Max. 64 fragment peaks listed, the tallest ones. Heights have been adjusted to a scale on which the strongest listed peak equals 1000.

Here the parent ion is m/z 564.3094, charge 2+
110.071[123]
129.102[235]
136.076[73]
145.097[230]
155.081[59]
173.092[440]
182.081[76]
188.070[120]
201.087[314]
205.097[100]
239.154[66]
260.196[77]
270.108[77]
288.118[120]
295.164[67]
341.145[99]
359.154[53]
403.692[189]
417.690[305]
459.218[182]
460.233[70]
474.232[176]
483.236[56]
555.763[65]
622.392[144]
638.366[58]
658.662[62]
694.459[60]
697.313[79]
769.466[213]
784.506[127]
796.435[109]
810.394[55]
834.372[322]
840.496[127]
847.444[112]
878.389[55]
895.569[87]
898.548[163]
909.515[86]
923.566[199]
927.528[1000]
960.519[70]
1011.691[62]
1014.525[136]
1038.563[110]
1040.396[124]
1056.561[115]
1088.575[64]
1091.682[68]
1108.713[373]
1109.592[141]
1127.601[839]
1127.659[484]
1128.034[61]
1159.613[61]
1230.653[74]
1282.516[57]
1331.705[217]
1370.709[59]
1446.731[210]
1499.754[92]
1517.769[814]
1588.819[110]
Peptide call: AESAFSFKKL
Probability correct: 0.99
Modified residues: none
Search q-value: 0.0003
Source protein: COP9 signalosome complex subunit 8 (COPS8, Q99627)
Location: 7-16
Species: Homo sapiens
Ions assigned:
* 173.09 = a2
* 201.09 = b2
* 260.20 = y2
* 270.11 = b3-H2O
* 288.12 = b3
* 341.15 = b4-H2O
* 359.15 = b4
* 622.39 = y5
* 769.47 = y6
* 840.50 = y7
* 909.52 = y8-H2O
* 927.53 = y8
* 1038.56 = y9-H2O
* 1056.56 = y9
* 1127.60 = prec

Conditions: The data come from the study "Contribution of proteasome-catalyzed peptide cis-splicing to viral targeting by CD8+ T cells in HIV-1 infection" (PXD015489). Sample organism: Homo sapiens. Recorded for this sample: strain: C8166; material: T cell line cells; treatment: uninfected; extract: HLA class I-bound peptides (W6/32 immunoprecipitation). Prep note: protease digestion skipped. Data were collected on Orbitrap Fusion Lumos.